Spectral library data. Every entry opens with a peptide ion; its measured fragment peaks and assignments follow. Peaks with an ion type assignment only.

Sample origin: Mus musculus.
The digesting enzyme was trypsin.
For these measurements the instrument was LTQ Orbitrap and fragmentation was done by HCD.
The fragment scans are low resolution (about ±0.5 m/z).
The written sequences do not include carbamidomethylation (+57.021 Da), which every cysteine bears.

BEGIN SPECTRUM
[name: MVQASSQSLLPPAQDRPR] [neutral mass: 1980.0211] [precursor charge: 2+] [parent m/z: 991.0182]
#m/z (Th)	RA	ion
157.1	5	y1-H2O+
175.2	11	y1+
203.2	14	a2+
231.2	10	b2+
254.2	9	y2-H2O+
272.2	40	y2+
359.2	33	b3+
410.4	5	y3-H2O+
411.3	13	y3-NH3+
428.3	95	y3+
429.3	19	y3+ M+1
430.3	18	b4+
499.3	6	b5-H2O+
517.3	11	b5+
586.4	4	b6-H2O+
625.5	5	y11++
654.3	5	y5-NH3+
732.3	4	b7+
776.7	4	y14++
801.4	11	b8-H2O+
802.6	4	b8-H2O+ M+1
819.4	13	b8+
820.3	4	b8+ M+1
839.5	8	y7+
876.0	8	y16++
914.5	16	b9-H2O+
918.6	10	y8-H2O+
919.6	100	y8-NH3+
920.6	54	y8-NH3+ M+1
932.5	10	b9+
936.6	84	y8+
937.6	40	y8+ M+1
982.0	14	prec-H2O++
1027.5	8	b10-H2O+
1032.6	14	y9-NH3+
1033.6	7	y9-NH3+ M+1
1045.6	16	b10+
1046.6	10	b10+ M+1
1049.6	14	y9+
1050.6	5	y9+ M+1
1162.7	7	y10+
1232.8	9	y11-NH3+
1233.8	7	y11-NH3+ M+1
1249.7	13	y11+
1250.7	7	y11+ M+1
1377.8	6	y12+
1378.8	5	y12+ M+1
1447.8	4	y13-NH3+
1448.8	4	y13-NH3+ M+1
1464.8	6	y13+
1465.9	4	y13+ M+1
1534.8	8	y14-NH3+
1551.9	5	y14+
1605.9	5	y15-NH3+
1606.8	4	y15-NH3+ M+1
1709.8	8	b16+
1711.0	8	b16+ M+1
END SPECTRUM
Match confidence: 99%